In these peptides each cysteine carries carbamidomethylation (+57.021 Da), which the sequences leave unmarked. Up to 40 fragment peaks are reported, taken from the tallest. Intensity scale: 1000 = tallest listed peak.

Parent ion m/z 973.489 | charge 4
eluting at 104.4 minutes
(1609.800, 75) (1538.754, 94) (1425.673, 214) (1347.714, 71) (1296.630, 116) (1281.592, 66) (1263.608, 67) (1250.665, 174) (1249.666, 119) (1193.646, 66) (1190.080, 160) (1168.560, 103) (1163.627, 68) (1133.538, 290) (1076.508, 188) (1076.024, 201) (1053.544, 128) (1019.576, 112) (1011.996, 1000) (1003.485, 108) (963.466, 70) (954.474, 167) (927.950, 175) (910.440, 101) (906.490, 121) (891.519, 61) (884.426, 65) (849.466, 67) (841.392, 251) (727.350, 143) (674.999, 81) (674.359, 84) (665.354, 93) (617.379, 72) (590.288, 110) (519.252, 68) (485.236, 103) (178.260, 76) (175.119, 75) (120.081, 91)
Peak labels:
  120.081 immonium F
  175.119 y1
  485.236 internal PASSAA
  519.252 y4
  590.288 y5
  617.379 b6
  674.359 b14-H2O++
  674.999 y19+++
  727.350 y6
  841.392 y7
  849.466 b8
  884.426 y16++
  906.490 b9
  927.950 y17++
  954.474 y8
  963.466 y18++
  1003.485 y19-NH3++
  1011.996 y19++
  1019.576 b10
  1053.544 y9
  1076.024 y21++
  1133.538 y22++
  1163.627 b12
  1168.560 y10
  1190.080 y23++
  1263.608 y24++
  1296.630 y11
  1347.714 b14-H2O
  1425.673 y12
  1538.754 y13
  1609.800 y14
Interpretation: LVHGPITMGLGSTTFLDGAPASSAAIEQDVINHAQESR
Certainty: very strong
PTMs: none | Theoretical neutral mass: 3889.9269 Da | Backbone bonds with an ion: 25 of 37 | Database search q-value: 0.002 | Precursor neutral mass: 3889.927 Da | Order taken from the database: L1-I6, T7-M8, G11-S12, G18-A19, S23-A24, Q35-S37

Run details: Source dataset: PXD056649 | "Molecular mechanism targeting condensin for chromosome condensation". The sample comes from Saccharomyces cerevisiae. Experimental condition: material: recombinant full-length Sgo1 with condensin holo-complex; treatment: BS3 crosslinking; extract: gel band, GluC then trypsin digest. For digestion, trypsin was used. The peptides were measured on Orbitrap Fusion Lumos.